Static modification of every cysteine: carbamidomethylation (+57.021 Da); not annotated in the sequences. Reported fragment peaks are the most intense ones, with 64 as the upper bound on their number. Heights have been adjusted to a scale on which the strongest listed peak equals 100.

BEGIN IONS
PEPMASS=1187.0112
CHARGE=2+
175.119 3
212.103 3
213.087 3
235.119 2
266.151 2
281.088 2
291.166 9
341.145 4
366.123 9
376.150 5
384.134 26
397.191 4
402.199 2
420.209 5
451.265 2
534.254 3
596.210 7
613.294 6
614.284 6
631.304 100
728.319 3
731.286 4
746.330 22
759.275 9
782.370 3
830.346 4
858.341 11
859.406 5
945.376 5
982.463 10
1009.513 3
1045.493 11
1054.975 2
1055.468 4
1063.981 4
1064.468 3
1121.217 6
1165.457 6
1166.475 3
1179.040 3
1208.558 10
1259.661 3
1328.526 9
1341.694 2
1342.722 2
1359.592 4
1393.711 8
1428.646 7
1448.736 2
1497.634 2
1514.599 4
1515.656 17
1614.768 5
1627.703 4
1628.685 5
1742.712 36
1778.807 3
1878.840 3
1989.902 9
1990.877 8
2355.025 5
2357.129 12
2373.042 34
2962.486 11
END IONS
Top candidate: MDHPDYVSGYYWIDPNEGSK (99%)
Intensity explained: 70% | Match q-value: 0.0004
Annotation:
mz,ion
212.10,PN internal
213.09,PD internal
235.12,HP internal
291.17,y3
341.15,PNE internal
366.12,b3-H2O
376.15,PDY internal
384.13,b3
402.20,y4-H2O
420.21,y4
534.25,y5
596.21,b5
613.29,y6-H2O
614.28,y6-NH3
631.30,y6
728.32,y7-H2O
746.33,y7
759.28,b6
830.35,a7
858.34,b7
859.41,y8
945.38,b8
1045.49,y9
1054.98,y18-H2O²⁺
1055.47,y18-NH3²⁺
1063.98,y18²⁺
1165.46,b10
1208.56,y10
1328.53,b11
1428.65,y12
1514.60,b12
1515.66,y13
1627.70,b13
1742.71,b14
1989.90,y17

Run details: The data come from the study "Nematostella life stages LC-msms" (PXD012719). Species of origin: Nematostella vectensis. The protease used was trypsin. The peptides were measured on Q Exactive. Peaks come from MaxQuant's processed lists, in which most multiply charged fragments are given as 1+.